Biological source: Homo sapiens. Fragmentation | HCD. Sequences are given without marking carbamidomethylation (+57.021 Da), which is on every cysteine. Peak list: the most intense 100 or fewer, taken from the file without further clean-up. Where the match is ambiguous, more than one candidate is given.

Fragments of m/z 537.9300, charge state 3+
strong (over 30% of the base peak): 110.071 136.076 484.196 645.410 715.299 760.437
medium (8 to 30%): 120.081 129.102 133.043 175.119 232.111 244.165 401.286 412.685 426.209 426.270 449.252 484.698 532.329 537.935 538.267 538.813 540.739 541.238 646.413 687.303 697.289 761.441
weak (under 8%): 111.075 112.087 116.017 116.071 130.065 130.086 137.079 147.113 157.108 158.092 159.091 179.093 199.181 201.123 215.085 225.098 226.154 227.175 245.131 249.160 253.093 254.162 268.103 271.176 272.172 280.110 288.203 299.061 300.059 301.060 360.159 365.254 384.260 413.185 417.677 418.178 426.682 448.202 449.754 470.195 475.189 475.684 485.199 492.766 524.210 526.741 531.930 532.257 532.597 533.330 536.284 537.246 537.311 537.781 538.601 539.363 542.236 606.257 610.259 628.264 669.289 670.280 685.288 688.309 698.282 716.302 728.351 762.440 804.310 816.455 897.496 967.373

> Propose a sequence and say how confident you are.
  RPGDDSSHDLMLLR (prob. 90%)

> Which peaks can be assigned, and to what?
y1 175.119
y2 288.203
y3 401.286
y4 532.329
y5 645.410
y6 760.437
y7 897.496
y7^2+ 449.252
y8^2+ 492.766
y9^2+ 536.284
y13^2+ 728.351
b2 254.162
b4 426.209
b5 541.238
b6 628.264
b7 715.299
b8^2+ 426.682
b9^2+ 484.196
b10^2+ 540.739
b11^2+ 606.257
y1-H2O 157.108
y1-NH3 158.092
y2-NH3 271.176
y3-NH3 384.260
b5-NH3 524.210
b6-H2O 610.259
b7-H2O 697.289
b8-H2O^2+ 417.677
b9-H2O^2+ 475.189
b9-NH3^2+ 475.684
a7 687.303
parent-H2O^3+ 531.930
parent-NH3^3+ 532.257
parent^3+ 537.935
internal-LL-CO 199.181
internal-SH 225.098
internal-LL 227.175
internal-LM 245.131
internal-HD 253.093
internal-DLM 360.159
immonium H 110.071
immonium R-NH3 112.087
immonium H 13C 111.075
b8-H2O^2+ 13C 418.178
y7^2+ 13C 449.754
b9^2+ 13C 484.698
b9^2+ 13C2 485.199
y4 13C 533.330
parent^3+ 13C 538.267
parent^3+ 13C2 538.601
b5 13C 542.236
y5 13C 646.413
a7 13C 688.309
b7 13C 716.302
y6 13C 761.441
y6 13C2 762.440

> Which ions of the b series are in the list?
b2, b4, b5, b6, b7, b8, b9, b10 and b11.

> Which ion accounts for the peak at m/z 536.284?
The peak at m/z 536.284 belongs to y9^2+, i.e. the last 9 residues (SSHDLMLLR), charge 2+.

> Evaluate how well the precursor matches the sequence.
That is an error of -9.5 ppm, since the calculated m/z is 537.9351.